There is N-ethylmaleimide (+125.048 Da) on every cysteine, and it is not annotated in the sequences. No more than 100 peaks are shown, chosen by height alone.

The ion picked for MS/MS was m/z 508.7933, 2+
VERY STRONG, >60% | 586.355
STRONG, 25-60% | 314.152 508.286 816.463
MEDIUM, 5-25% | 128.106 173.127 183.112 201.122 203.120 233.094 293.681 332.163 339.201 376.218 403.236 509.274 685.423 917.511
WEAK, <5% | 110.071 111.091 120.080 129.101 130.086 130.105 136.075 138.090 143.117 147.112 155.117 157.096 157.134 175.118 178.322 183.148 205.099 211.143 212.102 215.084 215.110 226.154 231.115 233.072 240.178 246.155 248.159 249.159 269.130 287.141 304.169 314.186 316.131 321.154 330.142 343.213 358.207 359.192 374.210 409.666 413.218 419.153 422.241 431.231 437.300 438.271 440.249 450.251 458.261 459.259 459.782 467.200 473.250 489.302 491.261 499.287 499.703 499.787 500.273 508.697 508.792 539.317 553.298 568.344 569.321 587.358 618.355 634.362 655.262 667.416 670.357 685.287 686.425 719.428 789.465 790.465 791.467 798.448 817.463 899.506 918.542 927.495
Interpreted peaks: y1 +K 147.112, y2 +T 248.159, y3 +Q 376.218, y4 +I 489.302, y5 +P 586.355, y5++ 293.681, y6 +V 685.423, y6++ 343.213, y7 +M 816.463, y8 +T 917.511, y8++ 459.259, b2 +VT 201.122, b3 +M 332.163, b4 +V 431.231, y1-H2O 129.101, y1-NH3 130.086, y3-H2O 358.207, y3-NH3 359.192, y5-H2O 568.344, y6-H2O 667.416, y7-H2O 798.448, y8-H2O 899.506, y8-H2O++ 450.251, b2-H2O 183.112, b3-H2O 314.152, b4-H2O 413.218, a2 173.127, a3 304.169, a4 403.236, parent-H2O++ 499.787, parent++ 508.792, internal PI-CO 183.148, internal MV-CO 203.120, internal TM-CO 205.099, internal PI 211.143, internal TM-H2O 215.084, internal MV 231.115, internal TM 233.094, internal PIQ 339.201, internal VPIQ 438.271, internal PIQT 440.249, y1-H2O iso1 130.105, y5 iso1 587.358, y6 iso1 686.425, y7 iso1 817.463
Match: VTMVPIQTK [0.99]
Mods: none
Calculated mass: 1015.5736 Da
Precursor mass error: -1.5 ppm
Share of listed intensity explained: 74%
Bonds covered: 8 of 8
Order not fixed by the main ion series: none

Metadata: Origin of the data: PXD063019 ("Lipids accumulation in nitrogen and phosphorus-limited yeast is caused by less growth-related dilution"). The study's record names Yarrowia lipolytica and Rhodotorula toruloides. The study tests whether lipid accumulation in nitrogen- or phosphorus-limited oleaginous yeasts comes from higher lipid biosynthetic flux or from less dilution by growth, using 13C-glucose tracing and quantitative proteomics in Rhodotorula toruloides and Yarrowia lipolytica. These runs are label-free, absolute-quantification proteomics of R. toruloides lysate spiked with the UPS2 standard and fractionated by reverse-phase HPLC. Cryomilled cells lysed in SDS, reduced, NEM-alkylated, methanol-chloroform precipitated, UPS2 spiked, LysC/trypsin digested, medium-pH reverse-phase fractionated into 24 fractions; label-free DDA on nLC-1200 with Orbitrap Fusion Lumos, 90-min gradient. Proteolysis was carried out with trypsin. For these spectra the fragmentation method was HCD.